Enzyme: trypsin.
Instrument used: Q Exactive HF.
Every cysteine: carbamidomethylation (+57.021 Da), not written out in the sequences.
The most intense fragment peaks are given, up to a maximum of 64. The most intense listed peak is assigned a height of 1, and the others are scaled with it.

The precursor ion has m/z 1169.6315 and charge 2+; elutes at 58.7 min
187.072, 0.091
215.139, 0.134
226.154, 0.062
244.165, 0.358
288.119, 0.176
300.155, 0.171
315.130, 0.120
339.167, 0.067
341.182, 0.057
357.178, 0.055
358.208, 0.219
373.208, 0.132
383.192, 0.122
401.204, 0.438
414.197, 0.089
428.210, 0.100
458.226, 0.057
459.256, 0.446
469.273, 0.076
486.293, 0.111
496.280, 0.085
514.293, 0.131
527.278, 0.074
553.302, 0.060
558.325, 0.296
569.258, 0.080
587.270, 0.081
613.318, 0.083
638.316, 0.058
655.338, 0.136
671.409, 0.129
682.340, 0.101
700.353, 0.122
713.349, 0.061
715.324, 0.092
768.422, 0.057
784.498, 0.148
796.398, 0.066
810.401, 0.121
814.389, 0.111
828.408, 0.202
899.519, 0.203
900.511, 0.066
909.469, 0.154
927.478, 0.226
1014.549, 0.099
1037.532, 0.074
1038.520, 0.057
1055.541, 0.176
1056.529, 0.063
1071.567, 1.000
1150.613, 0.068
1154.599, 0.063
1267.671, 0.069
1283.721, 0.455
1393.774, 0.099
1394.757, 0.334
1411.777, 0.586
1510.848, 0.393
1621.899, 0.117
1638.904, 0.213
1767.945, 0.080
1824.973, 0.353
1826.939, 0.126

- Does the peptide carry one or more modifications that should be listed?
  Yes. Reportable: deamidation on Q7.

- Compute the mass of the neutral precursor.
  2337.248 Da, which is the difference m/z − 1.00728 multiplied by 2.

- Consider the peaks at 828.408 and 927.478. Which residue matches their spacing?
  Peak-to-peak difference 99.070; matches valine (V), residue mass 99.068.

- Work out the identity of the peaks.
  y2	244.165
y3	358.208
y4	459.256
y5	558.325
y6	671.409
y7	784.498
y8	899.519
y9	1014.549
y10	1071.567
y12	1283.721
y13	1411.777
y14	1510.848
y15	1638.904
y16	1767.945
y17	1824.973
b2	215.139
b7	700.353
b8	828.408
b9	927.478
b10	1055.541
y2-H2O	226.154
y3-NH3	341.182
y13-H2O	1393.774
y13-NH3	1394.757
b5-H2O	496.280
b6-H2O	553.302
b7-H2O	682.340
b8-H2O	810.401
b9-H2O	909.469
b10-H2O	1037.532
b11-H2O	1150.613
int. GQ[Deamidated]	187.072
int. AEV	300.155
int. GQ[Deamidated]Q	315.130
int. Q[Deamidated]QV	357.178
int. TAEV	401.204
int. VGQ[Deamidated]Q	414.197

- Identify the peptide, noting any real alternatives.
  LTAEVGQ[Deamidated]QVQIVGDDLLVTNPK (secure, 99%)

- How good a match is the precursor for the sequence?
  +2.4 ppm, based on a calculated m/z of 1169.6287.

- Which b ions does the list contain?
  b2, b7, b8, b9 and b10.

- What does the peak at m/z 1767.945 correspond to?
  The ion y16 gives the peak at m/z 1767.945; it corresponds to the last 16 residues (QQVQIVGDDLLVTNPK), charge 1+.